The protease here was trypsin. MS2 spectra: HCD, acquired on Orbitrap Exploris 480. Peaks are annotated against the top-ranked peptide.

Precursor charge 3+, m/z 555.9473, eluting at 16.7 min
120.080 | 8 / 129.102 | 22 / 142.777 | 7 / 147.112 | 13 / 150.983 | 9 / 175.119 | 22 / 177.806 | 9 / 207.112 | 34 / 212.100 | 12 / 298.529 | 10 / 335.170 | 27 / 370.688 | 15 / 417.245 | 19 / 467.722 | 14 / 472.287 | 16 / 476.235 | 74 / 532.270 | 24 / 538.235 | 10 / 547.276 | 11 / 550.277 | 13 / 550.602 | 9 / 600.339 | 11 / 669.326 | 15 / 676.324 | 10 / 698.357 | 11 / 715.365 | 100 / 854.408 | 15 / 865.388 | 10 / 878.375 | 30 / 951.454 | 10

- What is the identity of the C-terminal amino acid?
  Arginine (R)

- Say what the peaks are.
  175.119 y1 +R, 417.245 y3 +IE, 532.270 y4 +D, 669.326 y5 +H, 335.170 y5(2+), 370.688 y6(2+) +A, 854.408 y7 +N, 951.454 y8 +P, 476.235 y8(2+), 472.287 b4, 600.339 b5 +Q, 715.365 b6 +D, 467.722 y8-NH3(2+), 698.357 b6-NH3, 550.277 precursor-NH3(3+), 212.100 internal PN

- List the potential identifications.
  RTTLQDPNAHDIER
Certainty: confident, 99%

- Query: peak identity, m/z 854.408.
  Ion y7 is the peak at m/z 854.408: the last 7 residues (NAHDIER), charge 1+.